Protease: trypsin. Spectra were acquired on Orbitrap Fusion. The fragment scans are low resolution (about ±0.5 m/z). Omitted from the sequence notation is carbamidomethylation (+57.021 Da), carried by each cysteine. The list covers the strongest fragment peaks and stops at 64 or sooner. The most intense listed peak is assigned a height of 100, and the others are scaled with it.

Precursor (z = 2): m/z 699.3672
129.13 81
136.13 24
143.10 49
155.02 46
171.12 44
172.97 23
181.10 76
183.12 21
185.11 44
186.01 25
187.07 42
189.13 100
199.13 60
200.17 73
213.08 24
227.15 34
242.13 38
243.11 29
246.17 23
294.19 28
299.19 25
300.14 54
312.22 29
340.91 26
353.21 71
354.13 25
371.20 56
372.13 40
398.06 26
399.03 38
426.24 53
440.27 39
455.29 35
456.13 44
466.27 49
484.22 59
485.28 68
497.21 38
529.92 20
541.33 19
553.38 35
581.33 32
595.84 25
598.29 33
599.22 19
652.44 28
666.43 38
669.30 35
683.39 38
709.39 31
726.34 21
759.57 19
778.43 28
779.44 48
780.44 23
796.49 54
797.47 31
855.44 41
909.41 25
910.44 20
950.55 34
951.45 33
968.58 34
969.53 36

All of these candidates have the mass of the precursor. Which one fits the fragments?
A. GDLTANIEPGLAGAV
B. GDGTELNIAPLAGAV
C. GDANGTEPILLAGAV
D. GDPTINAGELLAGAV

Best fit: D

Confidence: 99%
Labelled peaks:
  189.13 y2+ +AV
  246.17 y3+ +G
  172.97 b2+ +GD
  371.20 b4+ +PT
  484.22 b5+ +I
  598.29 b6+ +N
  669.30 b7+ +A
  726.34 b8+ +G
  855.44 b9+ +E
  968.58 b10+ +L
  171.12 y2-H2O+
  299.19 y4-H2O+
  155.02 b2-H2O+
  353.21 b4-H2O+
  466.27 b5-H2O+
  581.33 b6-NH3+
  652.44 b7-NH3+
  242.13 a3+